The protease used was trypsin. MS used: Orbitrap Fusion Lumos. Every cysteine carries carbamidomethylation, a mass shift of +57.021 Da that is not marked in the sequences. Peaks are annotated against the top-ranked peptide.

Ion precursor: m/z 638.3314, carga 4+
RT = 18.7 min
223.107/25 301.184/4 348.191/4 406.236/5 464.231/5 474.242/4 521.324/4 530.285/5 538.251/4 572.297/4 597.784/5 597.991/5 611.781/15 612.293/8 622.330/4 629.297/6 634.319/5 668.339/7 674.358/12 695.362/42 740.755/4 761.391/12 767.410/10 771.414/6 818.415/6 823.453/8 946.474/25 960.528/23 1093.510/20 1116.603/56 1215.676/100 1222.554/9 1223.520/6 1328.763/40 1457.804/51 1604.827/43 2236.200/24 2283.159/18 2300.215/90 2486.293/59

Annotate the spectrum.
y6 = 695.362, y7 = 823.453, y8 = 960.528, y9²⁺ = 530.285, y10 = 1116.603, y11 = 1215.676, y12 = 1328.763, y13 = 1457.804, y14 = 1604.827, y21 = 2300.215, y21³⁺ = 767.410, b4 = 464.231, b6 = 674.358, b7 = 761.391, b8 = 818.415, b9 = 946.474, b10 = 1093.510, b11 = 1222.554, b11²⁺ = 611.781, y21-CH4SO = 2236.200, y21-NH3 = 2283.159, b10-H2O²⁺ = 538.251, a2 = 223.107, precursor-CH4SO⁴⁺ = 622.330

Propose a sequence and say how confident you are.
SYGRPISGQM(ox)EIVGVHKPQHGTR
Match probability: 0.99
Lower-ranked matches: none found

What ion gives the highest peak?
m/z 1215.676 represents y11, namely the last 11 residues (VGVHKPQHGTR), charge 1+.

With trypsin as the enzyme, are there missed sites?
Zero.

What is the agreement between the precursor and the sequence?
The calculated m/z is 638.3303, so the error is +1.7 ppm.